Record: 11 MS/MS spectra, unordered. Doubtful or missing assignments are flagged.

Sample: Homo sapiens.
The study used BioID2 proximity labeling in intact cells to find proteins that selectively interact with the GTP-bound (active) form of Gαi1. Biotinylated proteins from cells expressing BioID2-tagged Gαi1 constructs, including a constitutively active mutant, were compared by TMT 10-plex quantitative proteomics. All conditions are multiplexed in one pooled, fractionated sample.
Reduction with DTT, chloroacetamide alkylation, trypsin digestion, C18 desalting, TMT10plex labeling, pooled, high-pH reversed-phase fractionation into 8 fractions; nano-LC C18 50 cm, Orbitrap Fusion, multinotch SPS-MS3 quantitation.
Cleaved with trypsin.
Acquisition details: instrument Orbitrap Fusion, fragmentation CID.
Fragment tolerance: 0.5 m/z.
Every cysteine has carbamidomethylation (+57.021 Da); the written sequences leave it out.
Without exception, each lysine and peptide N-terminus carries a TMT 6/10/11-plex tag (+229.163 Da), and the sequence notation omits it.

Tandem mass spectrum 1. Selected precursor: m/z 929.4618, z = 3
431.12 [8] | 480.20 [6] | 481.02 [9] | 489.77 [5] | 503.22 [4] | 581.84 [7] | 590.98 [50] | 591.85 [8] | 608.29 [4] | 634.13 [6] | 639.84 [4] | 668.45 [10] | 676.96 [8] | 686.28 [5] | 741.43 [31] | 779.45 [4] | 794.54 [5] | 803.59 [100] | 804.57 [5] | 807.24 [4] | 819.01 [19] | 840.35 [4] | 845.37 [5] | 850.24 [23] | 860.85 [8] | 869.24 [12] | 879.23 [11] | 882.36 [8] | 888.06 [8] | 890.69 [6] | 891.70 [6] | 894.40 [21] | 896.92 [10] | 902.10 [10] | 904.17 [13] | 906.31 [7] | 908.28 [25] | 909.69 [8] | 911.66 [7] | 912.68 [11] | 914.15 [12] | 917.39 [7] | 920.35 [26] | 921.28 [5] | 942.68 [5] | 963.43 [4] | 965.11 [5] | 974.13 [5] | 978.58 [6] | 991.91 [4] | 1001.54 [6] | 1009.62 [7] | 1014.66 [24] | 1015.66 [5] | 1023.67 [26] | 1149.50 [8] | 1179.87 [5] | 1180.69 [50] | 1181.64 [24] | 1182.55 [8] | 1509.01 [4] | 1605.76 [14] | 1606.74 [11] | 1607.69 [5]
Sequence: LHQGITVSDPPFDTQPRPDDSFS isolated at M+1
Confidence: 0.90
Peak identities: 920.35 (y8), 1149.50 (y10), 1605.76 (y14), 803.59 (y14++), 904.17 (y16++), 480.20 (b2), 608.29 (b3), 978.58 (b7), 489.77 (b7++), 1180.69 (b9), 590.98 (b9++), 819.01 (b13++), 869.24 (b14++), 894.40 (b22+++), 921.28 (y8 M+1), 1181.64 (b9 M+1), 1606.74 (y14 M+1)

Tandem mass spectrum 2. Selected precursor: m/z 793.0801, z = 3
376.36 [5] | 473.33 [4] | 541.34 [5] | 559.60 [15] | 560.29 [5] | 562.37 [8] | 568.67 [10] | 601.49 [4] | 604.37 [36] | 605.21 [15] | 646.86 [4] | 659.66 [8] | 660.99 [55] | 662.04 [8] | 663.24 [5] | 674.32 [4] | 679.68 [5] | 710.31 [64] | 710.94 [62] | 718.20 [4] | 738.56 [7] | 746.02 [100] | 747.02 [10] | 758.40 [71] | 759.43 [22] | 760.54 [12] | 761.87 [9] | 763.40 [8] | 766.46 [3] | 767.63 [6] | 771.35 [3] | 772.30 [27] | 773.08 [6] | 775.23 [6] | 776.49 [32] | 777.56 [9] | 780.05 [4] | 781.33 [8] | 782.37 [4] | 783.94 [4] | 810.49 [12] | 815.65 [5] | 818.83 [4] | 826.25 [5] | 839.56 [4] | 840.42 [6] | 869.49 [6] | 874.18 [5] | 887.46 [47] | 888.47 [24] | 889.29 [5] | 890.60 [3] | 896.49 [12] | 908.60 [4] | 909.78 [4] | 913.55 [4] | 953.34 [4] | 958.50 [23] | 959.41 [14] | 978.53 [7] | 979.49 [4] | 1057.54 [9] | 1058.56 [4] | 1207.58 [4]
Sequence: STGSMSVVSAALVAEPVQN[Deamidated]GSR
Confidence: 0.65
Peak identities: 758.40 (y7), 887.46 (y8), 958.50 (y9), 1057.54 (y10), 978.53 (b8), 1207.58 (b11), 604.37 (b11++), 660.99 (b12++), 710.31 (b13++), 746.02 (b14++), 810.49 (b15++), 869.49 (y8-H2O), 763.40 (b6-NH3), 562.37 (b4 or y5), 759.43 (y7 M+1), 888.47 (y8 M+1), 959.41 (y9 M+1), 979.49 (b8 M+1)

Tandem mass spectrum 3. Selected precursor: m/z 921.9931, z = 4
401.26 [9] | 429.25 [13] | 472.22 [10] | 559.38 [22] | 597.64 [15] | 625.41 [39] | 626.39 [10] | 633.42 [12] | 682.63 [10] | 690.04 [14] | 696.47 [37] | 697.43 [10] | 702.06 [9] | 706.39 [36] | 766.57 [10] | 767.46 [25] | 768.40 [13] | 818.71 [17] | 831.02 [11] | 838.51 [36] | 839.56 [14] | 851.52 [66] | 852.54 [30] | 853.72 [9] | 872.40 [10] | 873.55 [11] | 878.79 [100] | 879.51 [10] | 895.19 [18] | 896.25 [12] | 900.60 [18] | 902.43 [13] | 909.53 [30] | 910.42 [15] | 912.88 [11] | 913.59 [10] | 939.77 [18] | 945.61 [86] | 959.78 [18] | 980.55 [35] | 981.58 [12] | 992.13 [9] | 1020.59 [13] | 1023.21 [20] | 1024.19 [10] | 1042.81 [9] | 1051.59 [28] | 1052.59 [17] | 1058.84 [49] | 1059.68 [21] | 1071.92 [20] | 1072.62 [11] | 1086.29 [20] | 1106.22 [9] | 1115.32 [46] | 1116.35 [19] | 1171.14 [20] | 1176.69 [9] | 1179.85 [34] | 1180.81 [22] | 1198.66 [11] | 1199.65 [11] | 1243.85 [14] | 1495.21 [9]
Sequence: AGAPVPEPPKEEQQQALEQFAAAAAHSTPVR isolated at M+1
Confidence: 0.85
Peak identities: 472.22 (y4), 559.38 (y5), 696.47 (y6), 767.46 (y7), 838.51 (y8), 909.53 (y9), 980.55 (y10), 1051.59 (y11), 1198.66 (y12), 945.61 (y24+++), 429.25 (b3), 625.41 (b5), 851.52 (b7), 702.06 (b10++), 766.57 (b11++), 831.02 (b12++), 895.19 (b13++), 1023.21 (b15++), 1058.84 (b16++), 1115.32 (b17++), 1179.85 (b18++), 1243.85 (b19++), 1071.92 (b27+++), 1106.22 (b17-H2O++), 401.26 (a3), 626.39 (b5 M+1), 697.43 (y6 M+1), 768.40 (y7 M+1), 839.56 (y8 M+1), 852.54 (b7 M+1), 910.42 (y9 M+1), 981.58 (y10 M+1), 1052.59 (y11 M+1)

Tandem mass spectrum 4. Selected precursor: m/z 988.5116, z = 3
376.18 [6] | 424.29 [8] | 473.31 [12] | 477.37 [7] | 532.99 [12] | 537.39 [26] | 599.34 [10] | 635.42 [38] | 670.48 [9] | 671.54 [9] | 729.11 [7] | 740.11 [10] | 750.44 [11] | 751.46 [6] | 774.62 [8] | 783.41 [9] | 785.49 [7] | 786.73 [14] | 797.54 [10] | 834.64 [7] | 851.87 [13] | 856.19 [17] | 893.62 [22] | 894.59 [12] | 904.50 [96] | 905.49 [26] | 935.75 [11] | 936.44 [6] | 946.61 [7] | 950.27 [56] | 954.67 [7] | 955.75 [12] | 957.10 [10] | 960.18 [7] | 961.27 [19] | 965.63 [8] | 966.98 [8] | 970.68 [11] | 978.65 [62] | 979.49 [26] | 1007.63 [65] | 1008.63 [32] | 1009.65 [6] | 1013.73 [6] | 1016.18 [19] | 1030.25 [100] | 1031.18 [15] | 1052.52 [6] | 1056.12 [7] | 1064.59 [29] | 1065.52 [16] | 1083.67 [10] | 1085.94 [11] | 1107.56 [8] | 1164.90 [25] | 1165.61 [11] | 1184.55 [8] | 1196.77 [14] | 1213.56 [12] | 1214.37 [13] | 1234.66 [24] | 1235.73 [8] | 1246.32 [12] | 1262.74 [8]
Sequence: GHIPYPLPPNYSYGLCPGN[Deamidated]GTTK isolated at M+1
Confidence: 0.90
Peak identities: 477.37 (y2), 635.42 (y4), 750.44 (y5), 904.50 (y7), 1064.59 (y8), 532.99 (y8++), 1234.66 (y10), 978.65 (y16++), 1083.67 (y18++), 1213.56 (y20++), 424.29 (b2), 537.39 (b3), 797.54 (b5), 1007.63 (b7), 740.11 (b11++), 783.41 (b12++), 893.62 (b14++), 950.27 (b15++), 1030.25 (b16++), 774.62 (b12-H2O++), 856.19 (b13-H2O++), 1164.90 (b19++ or y19++), 751.46 (y5 M+1), 905.49 (y7 M+1), 1008.63 (b7 M+1), 1065.52 (y8 M+1), 1235.73 (y10 M+1)

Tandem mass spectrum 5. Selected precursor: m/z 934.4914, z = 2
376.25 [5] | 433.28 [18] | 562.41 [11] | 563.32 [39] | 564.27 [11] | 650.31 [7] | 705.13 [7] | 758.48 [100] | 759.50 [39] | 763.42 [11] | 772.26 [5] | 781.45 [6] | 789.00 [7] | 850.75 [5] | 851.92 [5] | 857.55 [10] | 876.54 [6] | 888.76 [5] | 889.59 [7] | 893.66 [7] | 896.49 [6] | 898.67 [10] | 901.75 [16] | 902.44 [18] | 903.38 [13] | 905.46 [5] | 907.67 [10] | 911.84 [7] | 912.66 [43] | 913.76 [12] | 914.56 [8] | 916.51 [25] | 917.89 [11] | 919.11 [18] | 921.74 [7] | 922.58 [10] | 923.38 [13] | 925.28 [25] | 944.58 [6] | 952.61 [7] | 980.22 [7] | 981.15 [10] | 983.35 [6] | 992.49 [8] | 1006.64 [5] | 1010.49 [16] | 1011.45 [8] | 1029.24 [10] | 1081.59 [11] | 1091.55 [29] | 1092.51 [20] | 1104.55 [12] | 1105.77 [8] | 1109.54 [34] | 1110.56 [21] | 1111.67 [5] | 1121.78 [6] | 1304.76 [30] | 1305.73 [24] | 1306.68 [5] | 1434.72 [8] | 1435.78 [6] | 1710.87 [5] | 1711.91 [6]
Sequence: SMDSLCSVPVEGK isolated at M+1
Confidence: 0.99
Peak identities: 376.25 (y1), 433.28 (y2), 562.41 (y3), 758.48 (y5), 857.55 (y6), 944.58 (y7), 1104.55 (y8), 1304.76 (y10), 563.32 (b3), 650.31 (b4), 763.42 (b5), 923.38 (b6), 1010.49 (b7), 1109.54 (b8), 1434.72 (b11), 905.46 (b6-H2O), 992.49 (b7-H2O), 1091.55 (b8-H2O), 1081.59 (a8), 925.28 (precursor-H2O++), 564.27 (b3 M+1), 759.50 (y5 M+1), 1011.45 (b7 M+1), 1092.51 (b8-H2O M+1), 1110.56 (b8 M+1), 1435.78 (b11 M+1)

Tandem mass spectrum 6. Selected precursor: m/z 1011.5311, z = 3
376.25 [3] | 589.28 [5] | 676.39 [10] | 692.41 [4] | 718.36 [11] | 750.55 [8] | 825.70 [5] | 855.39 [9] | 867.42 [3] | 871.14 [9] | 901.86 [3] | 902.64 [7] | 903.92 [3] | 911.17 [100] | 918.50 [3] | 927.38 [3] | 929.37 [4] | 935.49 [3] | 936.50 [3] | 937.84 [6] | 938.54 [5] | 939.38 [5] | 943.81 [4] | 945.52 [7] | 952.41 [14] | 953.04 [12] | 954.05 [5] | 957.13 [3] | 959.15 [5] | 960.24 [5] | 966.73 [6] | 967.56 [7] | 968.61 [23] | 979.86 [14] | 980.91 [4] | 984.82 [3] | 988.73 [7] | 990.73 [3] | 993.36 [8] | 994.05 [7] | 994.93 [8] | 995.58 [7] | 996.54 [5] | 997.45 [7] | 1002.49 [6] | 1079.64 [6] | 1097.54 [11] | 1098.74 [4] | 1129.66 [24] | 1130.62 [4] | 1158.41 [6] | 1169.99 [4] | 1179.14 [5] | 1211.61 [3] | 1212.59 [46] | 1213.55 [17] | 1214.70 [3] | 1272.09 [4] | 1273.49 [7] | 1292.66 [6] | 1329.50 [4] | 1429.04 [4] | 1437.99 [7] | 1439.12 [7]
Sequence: EETEHLEN[Deamidated]GNKYPNLESVNK
Confidence: 0.90
Close rivals: EETEHLENGN[Deamidated]KYPNLESVNK - 0.10
The fragments leave the site open.
Peak identities, assuming the first: 376.25 (y1), 676.39 (y4), 918.50 (y6), 1129.66 (y8), 1292.66 (y9), 825.70 (y10++), 911.17 (y12++), 589.28 (b3), 718.36 (b4), 855.39 (b5), 1097.54 (b7), 1212.59 (b8), 692.41 (b10++), 871.14 (b11++), 952.41 (b12++), 1179.14 (b16++), 1272.09 (b18++), 968.61 (y13++ or b6), 1130.62 (y8 M+1), 1213.55 (b8 M+1)

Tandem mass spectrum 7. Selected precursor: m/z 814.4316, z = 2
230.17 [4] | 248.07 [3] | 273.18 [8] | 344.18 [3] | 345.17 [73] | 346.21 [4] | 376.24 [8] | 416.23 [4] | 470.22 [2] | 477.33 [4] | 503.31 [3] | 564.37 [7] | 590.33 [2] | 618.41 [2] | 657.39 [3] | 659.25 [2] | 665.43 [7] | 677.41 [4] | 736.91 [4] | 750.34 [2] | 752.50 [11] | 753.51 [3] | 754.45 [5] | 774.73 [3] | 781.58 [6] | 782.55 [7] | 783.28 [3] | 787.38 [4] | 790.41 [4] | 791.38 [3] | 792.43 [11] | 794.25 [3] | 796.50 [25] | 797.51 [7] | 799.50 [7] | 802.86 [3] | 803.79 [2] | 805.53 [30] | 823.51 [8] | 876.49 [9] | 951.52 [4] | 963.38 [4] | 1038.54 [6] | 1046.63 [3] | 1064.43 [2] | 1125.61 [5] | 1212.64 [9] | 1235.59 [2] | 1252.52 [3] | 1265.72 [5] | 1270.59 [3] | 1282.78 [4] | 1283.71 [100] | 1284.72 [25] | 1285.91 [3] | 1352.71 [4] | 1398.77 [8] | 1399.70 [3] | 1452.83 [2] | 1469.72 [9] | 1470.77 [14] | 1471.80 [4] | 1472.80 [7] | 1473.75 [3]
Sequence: N[Deamidated]ASSSQASTSTK
Confidence: 0.95
Peak identities: 376.24 (y1), 477.33 (y2), 564.37 (y3), 665.43 (y4), 752.50 (y5), 823.51 (y6), 951.52 (y7), 1038.54 (y8), 1125.61 (y9), 1212.64 (y10), 1283.71 (y11), 345.17 (b1), 416.23 (b2), 503.31 (b3), 590.33 (b4), 677.41 (b5), 876.49 (b7), 963.38 (b8), 1064.43 (b9), 1252.52 (b11), 1265.72 (y11-H2O), 659.25 (b5-H2O), 787.38 (b6-H2O), 1046.63 (b9-H2O), 1235.59 (b11-NH3), 753.51 (y5 M+1), 1284.72 (y11 M+1)

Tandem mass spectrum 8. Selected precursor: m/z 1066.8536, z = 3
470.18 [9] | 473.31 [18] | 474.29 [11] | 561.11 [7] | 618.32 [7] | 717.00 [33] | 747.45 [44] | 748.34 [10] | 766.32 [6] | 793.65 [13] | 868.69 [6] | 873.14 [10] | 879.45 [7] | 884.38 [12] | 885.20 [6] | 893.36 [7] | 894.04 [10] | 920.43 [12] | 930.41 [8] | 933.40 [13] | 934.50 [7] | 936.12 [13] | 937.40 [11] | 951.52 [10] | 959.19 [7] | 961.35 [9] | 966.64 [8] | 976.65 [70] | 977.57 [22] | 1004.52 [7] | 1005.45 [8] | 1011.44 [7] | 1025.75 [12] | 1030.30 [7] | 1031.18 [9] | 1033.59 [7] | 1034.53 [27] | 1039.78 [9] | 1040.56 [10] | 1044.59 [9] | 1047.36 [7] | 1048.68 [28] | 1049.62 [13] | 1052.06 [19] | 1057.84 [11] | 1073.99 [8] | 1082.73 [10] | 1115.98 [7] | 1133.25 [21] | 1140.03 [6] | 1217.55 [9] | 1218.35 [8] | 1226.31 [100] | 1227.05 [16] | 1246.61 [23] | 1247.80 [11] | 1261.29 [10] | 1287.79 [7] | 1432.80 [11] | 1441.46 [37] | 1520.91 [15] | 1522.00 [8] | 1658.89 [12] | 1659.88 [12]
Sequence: SPFADGETPDICMDNIRENEISTK isolated at M+1
Confidence: 0.40
Peak identities: 1049.62 (y7), 1432.80 (y10), 717.00 (y10++), 976.65 (y14++), 1082.73 (y16++), 1133.25 (y17++), 1226.31 (y19++), 1441.46 (y23++), 961.35 (y23+++), 747.45 (b5), 933.40 (b7), 1034.53 (b8), 1246.61 (b10), 1261.29 (b20++), 920.43 (y6 or y13++), 748.34 (b5 M+1), 934.50 (b7 M+1), 1247.80 (b10 M+1)

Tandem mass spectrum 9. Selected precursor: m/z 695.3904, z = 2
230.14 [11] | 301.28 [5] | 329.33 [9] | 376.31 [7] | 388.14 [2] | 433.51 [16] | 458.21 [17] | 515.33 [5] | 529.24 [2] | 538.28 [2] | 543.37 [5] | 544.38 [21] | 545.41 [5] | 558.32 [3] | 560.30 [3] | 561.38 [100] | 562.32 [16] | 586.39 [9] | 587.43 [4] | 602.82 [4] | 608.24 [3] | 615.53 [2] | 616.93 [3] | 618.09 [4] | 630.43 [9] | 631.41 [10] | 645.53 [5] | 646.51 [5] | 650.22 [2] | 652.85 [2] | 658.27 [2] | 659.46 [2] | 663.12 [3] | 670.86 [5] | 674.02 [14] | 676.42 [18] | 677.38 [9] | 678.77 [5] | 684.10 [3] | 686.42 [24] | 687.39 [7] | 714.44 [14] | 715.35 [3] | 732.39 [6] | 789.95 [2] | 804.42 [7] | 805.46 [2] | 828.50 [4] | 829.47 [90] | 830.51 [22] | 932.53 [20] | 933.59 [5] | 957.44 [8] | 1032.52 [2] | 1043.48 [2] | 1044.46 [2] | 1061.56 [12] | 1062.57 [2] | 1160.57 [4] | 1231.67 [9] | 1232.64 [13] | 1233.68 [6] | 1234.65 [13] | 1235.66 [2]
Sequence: VEGAQN[Deamidated]QGK
Confidence: 0.98
Peak identities: 376.31 (y1), 433.51 (y2), 561.38 (y3), 676.42 (y4), 804.42 (y5), 932.53 (y7), 1061.56 (y8), 329.33 (b1), 458.21 (b2), 515.33 (b3), 586.39 (b4), 714.44 (b5), 829.47 (b6), 957.44 (b7), 543.37 (y3-H2O), 544.38 (y3-NH3), 1043.48 (y8-H2O), 1044.46 (y8-NH3), 301.28 (a1), 686.42 (precursor-H2O++), 545.41 (y3-NH3 M+1), 562.32 (y3 M+1), 587.43 (b4 M+1), 677.38 (y4 M+1), 715.35 (b5 M+1), 805.46 (y5 M+1), 830.51 (b6 M+1), 933.59 (y7 M+1), 1062.57 (y8 M+1)

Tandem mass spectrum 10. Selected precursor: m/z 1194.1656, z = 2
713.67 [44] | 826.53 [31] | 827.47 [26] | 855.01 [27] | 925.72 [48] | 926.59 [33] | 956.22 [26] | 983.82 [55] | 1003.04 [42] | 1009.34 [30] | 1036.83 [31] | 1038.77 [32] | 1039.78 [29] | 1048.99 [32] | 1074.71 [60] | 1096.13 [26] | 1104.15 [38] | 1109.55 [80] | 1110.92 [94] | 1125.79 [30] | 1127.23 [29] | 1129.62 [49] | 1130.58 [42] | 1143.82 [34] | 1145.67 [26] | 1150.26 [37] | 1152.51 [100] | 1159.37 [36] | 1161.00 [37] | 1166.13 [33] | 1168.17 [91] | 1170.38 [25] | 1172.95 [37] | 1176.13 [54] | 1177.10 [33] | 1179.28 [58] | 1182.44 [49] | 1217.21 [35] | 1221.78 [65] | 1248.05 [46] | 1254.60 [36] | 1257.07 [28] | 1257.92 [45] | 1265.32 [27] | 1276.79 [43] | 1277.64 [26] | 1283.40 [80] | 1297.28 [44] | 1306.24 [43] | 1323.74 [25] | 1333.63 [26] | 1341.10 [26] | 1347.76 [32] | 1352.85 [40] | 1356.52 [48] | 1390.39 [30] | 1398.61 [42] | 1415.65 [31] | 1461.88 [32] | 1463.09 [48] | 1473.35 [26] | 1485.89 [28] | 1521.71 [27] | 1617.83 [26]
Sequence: QILEIVLAFGNYMNSSK isolated at M+2
Confidence: 0.45
Peak identities: 1129.62 (y8), 1276.79 (y9), 1347.76 (y10), 713.67 (b4), 826.53 (b5), 925.72 (b6), 1038.77 (b7), 1257.07 (b9), 926.59 (b6 M+1), 1130.58 (y8 M+1), 1277.64 (y9 M+1)

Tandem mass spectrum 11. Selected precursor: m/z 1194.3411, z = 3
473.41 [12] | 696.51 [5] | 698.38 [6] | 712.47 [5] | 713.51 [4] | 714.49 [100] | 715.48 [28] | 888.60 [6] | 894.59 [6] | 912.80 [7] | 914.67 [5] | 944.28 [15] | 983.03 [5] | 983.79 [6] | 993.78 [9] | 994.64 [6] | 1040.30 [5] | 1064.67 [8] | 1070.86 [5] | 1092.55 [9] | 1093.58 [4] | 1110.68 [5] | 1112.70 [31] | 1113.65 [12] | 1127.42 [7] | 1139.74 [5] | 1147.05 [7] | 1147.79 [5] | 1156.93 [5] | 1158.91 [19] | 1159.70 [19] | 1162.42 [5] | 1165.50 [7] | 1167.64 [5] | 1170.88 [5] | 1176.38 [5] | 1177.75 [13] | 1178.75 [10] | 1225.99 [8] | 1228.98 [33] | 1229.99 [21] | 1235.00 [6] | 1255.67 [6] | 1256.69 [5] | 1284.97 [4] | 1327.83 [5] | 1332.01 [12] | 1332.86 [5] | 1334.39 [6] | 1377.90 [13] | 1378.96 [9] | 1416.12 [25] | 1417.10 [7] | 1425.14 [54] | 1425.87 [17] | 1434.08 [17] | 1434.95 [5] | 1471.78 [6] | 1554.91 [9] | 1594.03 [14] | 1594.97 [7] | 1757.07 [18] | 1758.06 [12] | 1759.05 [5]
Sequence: LGGQLPVVAISLSEYPASGALSQPTSIPGSPK isolated at M+1
Confidence: 0.90
Peak identities: 473.41 (y2), 714.49 (y5), 914.67 (y7), 1112.70 (y9), 1327.83 (y11), 912.80 (y17++), 1158.91 (y21++), 698.38 (b5), 894.59 (b7), 993.78 (b8), 1064.67 (b9), 1177.75 (b10), 1377.90 (b12), 1594.03 (b14), 1757.07 (b15), 1070.86 (b20++), 1127.42 (b21++), 1170.88 (b22++), 1434.08 (b27++), 696.51 (y5-H2O), 1159.70 (b10-H2O), 1425.14 (b27-H2O++), 715.48 (y5 M+1), 994.64 (b8 M+1), 1113.65 (y9 M+1), 1178.75 (b10 M+1), 1378.96 (b12 M+1), 1594.97 (b14 M+1), 1758.06 (b15 M+1)